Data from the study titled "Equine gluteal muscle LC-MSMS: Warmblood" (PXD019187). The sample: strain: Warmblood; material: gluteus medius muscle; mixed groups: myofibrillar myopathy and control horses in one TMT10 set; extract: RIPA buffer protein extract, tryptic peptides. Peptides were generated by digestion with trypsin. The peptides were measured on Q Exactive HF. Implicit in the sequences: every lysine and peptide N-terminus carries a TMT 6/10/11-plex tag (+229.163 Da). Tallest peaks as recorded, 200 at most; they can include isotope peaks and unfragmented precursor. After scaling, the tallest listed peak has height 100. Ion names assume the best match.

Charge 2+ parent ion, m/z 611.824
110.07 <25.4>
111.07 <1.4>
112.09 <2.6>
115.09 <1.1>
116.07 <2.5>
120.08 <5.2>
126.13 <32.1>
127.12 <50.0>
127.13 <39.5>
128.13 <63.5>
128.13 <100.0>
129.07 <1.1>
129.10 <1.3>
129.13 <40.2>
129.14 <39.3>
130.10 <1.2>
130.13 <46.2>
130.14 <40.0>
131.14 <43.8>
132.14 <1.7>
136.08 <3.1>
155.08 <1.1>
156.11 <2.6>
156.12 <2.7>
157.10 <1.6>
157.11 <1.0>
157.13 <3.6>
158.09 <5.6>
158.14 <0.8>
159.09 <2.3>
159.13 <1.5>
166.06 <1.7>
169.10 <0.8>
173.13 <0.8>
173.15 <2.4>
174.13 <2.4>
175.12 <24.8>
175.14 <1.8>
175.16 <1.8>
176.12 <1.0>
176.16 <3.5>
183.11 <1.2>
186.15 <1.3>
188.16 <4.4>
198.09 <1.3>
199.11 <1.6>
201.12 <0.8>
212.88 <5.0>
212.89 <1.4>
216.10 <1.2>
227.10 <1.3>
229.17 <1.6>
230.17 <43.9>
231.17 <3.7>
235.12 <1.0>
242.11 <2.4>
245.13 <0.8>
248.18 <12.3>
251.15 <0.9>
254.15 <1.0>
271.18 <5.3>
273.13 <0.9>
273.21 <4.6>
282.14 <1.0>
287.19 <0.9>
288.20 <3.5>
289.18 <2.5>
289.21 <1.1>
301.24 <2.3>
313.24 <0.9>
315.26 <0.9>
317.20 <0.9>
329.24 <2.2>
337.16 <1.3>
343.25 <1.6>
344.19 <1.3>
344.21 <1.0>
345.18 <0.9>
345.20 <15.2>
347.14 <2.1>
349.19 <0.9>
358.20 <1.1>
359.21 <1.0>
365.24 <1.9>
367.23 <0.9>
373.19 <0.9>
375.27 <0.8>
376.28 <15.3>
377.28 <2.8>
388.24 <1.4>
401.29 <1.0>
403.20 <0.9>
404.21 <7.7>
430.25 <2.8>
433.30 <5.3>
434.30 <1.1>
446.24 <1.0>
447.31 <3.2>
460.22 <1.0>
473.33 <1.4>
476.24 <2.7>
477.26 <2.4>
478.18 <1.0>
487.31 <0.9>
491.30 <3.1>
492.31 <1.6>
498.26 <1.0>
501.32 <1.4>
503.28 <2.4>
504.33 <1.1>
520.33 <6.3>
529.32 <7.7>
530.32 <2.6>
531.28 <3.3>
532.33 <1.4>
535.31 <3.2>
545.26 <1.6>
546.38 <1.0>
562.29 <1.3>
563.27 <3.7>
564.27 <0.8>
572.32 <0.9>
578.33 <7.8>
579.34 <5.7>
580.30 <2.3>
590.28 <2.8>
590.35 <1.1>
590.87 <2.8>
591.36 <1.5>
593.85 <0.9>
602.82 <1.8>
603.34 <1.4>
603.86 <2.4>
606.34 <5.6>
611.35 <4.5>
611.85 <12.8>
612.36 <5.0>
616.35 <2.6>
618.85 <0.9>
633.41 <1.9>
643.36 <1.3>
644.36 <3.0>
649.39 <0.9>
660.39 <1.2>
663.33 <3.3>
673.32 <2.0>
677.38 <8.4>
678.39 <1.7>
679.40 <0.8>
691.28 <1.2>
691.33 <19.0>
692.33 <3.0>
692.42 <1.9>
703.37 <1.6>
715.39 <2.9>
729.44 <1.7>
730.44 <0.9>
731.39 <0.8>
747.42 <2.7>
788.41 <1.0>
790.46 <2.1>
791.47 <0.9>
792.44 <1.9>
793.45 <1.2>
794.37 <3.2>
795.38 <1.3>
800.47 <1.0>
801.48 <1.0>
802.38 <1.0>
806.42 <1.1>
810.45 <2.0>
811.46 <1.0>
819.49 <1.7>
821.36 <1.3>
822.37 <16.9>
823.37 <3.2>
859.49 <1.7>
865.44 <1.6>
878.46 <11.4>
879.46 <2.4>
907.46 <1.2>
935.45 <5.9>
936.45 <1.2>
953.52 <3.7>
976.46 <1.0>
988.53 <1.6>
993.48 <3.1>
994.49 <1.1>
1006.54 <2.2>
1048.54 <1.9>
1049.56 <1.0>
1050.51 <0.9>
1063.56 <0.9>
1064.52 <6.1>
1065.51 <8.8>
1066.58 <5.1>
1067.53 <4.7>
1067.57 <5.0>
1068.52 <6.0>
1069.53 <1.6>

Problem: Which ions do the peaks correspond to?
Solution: 175.12 = y1 +R, 288.20 = y2 +L, 401.29 = y3 +I, 532.33 = y4 +M, 660.39 = y5 +Q, 747.42 = y6 +S, 878.46 = y7 +M, 345.20 = b1 +D, 476.24 = b2 +M, 563.27 = b3 +S, 691.33 = b4 +Q, 822.37 = b5 +M, 935.45 = b6 +I, 1048.54 = b7 +L, 157.11 = y1-H2O, 158.09 = y1-NH3, 271.18 = y2-NH3, 643.36 = y5-NH3, 545.26 = b3-H2O, 673.32 = b4-H2O, 317.20 = a1, 663.33 = a4, 794.37 = a5, 907.46 = a6, 602.82 = prec-H2O++, 347.14 = int MSQ, 373.19 = int QMI, 460.22 = int SQMI, 478.18 = int MSQM, 112.09 = immonium R-NH3, 230.17 = whole tag, 126.13 = tag reporter, 127.12 = tag reporter, 127.13 = tag reporter, 128.13 = tag reporter, 128.13 = tag reporter, 129.13 = tag reporter, 129.14 = tag reporter, 130.13 = tag reporter, 130.14 = tag reporter, 131.14 = tag reporter, 132.14 = tag reporter iso1, 176.12 = y1 iso1, 231.17 = whole tag iso1, 289.21 = y2 iso1, 564.27 = b3 iso1, 692.33 = b4 iso1, 795.38 = a5 iso1, 823.37 = b5 iso1, 879.46 = y7 iso1, 936.45 = b6 iso1, 1049.56 = b7 iso1

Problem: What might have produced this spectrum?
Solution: DMSQMILR
How sure: confident

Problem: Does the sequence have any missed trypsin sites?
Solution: No missed cleavages.